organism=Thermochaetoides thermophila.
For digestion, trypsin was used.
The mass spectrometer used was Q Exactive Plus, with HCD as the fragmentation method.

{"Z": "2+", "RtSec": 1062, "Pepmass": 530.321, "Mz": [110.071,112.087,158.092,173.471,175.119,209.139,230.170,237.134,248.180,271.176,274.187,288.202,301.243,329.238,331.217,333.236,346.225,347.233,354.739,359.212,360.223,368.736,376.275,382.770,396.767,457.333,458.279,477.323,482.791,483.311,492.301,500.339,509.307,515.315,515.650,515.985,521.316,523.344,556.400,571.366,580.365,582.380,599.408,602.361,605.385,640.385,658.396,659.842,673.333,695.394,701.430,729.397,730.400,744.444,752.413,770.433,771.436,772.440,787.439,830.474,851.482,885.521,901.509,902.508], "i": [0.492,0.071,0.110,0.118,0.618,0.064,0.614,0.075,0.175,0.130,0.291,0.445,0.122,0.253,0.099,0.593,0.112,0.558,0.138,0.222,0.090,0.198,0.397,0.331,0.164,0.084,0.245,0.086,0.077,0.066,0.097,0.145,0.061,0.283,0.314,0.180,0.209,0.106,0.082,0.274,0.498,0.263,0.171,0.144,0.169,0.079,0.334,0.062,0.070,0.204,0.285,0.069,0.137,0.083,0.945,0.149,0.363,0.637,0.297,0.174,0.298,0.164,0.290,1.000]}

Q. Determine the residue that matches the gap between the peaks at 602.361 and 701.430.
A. A residue mass of 99.068, that of valine (V), matches the observed gap of 99.069.

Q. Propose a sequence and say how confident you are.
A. (+229.16)-EVLSNLR
How sure: high, 99%
Alternatives: n/a

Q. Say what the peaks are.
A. [(175.119, "y1"), (288.202, "y2"), (602.361, "y5"), (701.430, "y6"), (359.212, "b1"), (458.279, "b2"), (571.366, "b3"), (658.396, "b4"), (772.440, "b5"), (885.521, "b6"), (158.092, "y1-NH3"), (271.176, "y2-NH3"), (640.385, "b4-H2O"), (331.217, "a1"), (744.444, "a5"), (521.316, "precursor-H2O 2+"), (112.087, "imm(R-NH3)"), (230.170, "cleaved tag")]

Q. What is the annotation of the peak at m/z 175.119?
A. Ion y1 is the peak at m/z 175.119: the last residue (R), charge 1+.

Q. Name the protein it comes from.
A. Exportin-1 C-terminal domain-containing protein (CTHT_0002400, G0RZB7, Chaetomium thermophilum), residues 374 to 380.

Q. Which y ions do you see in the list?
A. y1, y2, y5 and y6.